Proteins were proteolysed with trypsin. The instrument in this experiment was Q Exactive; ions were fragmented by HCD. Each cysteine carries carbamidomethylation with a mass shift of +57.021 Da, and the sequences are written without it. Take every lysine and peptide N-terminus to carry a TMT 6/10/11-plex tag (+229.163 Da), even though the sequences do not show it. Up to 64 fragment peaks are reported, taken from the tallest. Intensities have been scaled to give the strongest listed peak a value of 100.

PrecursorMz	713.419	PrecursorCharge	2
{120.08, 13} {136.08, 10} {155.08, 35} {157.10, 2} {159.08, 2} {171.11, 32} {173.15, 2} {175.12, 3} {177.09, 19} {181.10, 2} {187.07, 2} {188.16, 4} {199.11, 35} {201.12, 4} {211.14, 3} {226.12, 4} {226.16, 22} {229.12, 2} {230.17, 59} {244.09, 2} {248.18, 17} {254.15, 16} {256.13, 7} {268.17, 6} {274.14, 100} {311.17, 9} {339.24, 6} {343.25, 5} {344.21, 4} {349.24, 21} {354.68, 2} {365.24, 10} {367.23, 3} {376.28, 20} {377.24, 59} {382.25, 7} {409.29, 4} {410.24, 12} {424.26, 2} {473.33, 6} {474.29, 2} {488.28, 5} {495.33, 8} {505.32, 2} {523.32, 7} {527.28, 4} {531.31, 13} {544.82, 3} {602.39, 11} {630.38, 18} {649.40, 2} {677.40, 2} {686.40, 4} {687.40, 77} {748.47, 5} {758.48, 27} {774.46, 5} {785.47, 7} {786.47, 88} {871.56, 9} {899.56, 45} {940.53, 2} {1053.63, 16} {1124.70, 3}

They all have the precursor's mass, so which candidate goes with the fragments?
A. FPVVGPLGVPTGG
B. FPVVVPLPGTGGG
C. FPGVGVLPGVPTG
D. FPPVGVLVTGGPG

Answer: C
Matched b and y ions per candidate: 2 for A, 2 for B, 11 for C and 2 for D.

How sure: almost certain
What each peak is: 274.14 y3 | 786.47 b6 | 687.40 b5 | 377.24 b1 | 230.17 cleaved tag | 899.56 b7 | 199.11 internal PT | 155.08 internal PG | 171.11 internal PT-CO | 758.48 a6 | 349.24 a1 | 177.09 y2 | 630.38 b4 | 1053.63 b9 | 254.15 internal PGV | 120.08 Imm-F | 531.31 b3 | 410.24 internal PGVGV | 602.39 a4 | 311.17 internal PGVG | 871.56 a7 | 256.13 y3-H2O | 523.32 internal PGVGVL | 268.17 internal LPG | 527.28 y6 | 211.14 internal LP | 367.23 internal GVLP | 181.10 internal PT-H2O | 157.10 internal GV | 474.29 b2 | 159.08 y2-H2O